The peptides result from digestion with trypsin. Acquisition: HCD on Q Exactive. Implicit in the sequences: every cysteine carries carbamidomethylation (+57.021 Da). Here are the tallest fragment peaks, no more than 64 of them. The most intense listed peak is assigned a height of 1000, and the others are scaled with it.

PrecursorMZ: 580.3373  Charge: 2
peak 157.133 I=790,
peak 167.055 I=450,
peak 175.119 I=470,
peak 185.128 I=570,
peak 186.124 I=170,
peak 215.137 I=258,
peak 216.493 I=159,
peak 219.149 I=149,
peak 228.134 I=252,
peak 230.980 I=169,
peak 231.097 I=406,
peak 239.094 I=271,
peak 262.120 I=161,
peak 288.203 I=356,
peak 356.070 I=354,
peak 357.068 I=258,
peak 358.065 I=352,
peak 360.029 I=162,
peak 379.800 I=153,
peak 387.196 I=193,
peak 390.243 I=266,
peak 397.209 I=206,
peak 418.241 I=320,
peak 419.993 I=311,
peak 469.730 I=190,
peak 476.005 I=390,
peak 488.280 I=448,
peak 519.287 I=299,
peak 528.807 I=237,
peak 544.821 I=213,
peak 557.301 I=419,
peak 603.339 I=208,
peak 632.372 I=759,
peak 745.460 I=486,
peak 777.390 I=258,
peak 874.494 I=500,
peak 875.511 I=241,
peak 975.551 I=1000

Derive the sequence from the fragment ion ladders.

For precursor m/z 580.3373 and charge 2+: neutral mass 1158.660 Da.

y fragments, read from the C-terminus, starting with one water and one proton (19.018):
y1 175.119: +156.101 = R
y3 390.243: +215.124 = a gap (could be K + S, in either order)
y4 519.287: +129.044 = E
y5 632.372: +113.085 = L/I
y6 745.460: +113.088 = L/I
y7 874.494: +129.034 = E
y8 975.551: +101.057 = T
Last y -> MH+ (whole peptide): 184.12 = a gap (could be A + L/I, in either order)

These steps get as far as {184.12}TELLE{215.124}R, leaving the gaps open. Mass does not tell L from I, so L stands for either.

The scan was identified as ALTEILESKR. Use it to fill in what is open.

Gap 184.12 -> AL (184.121)
Gap 215.124 -> SK (215.127)
Calculated mass 1158.661 Da; observed 1158.660 Da.

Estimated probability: 99%
Fragment ions: y8 (975.551), a2 (157.133), y5 (632.372), b2 (185.128), y7 (874.494), y6 (745.460), y1 (175.119), y8++ (488.280), int(TE) (231.097), y4 (519.287), y3 (390.243), int(LT) (215.137), y9++ (544.821), b4-H2O (397.209)